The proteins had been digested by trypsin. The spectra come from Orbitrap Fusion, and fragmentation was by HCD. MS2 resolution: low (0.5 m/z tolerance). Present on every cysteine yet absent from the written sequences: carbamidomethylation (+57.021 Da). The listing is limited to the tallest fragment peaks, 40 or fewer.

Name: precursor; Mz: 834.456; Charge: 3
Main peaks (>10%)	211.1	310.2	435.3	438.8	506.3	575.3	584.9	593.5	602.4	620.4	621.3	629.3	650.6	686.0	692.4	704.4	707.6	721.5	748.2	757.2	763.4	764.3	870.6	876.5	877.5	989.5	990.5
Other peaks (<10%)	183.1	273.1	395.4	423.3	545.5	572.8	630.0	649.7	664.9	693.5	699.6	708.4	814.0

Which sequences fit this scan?
GRFTIEQSGQVPLVIPAYAEIGR
Estimated probability: 99%

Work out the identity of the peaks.
545.5 -> y5 | 273.1 -> y5++ | 876.5 -> y8 | 438.8 -> y8++ | 989.5 -> y9 | 699.6 -> y13++ | 763.4 -> y14++ | 575.3 -> b5 | 704.4 -> b6 | 602.4 -> b11++ | 707.6 -> b13++ | 757.2 -> b14++ | 877.5 -> y8 M+1

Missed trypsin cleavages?
1 left uncut: after R2.

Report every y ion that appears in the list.
y5, y8, y9, y13 and y14.

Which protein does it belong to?
Lipoprotein (N4G62_16270, A0ABU5LUH0, Sphingomonas sanguinis), residues 146 to 168.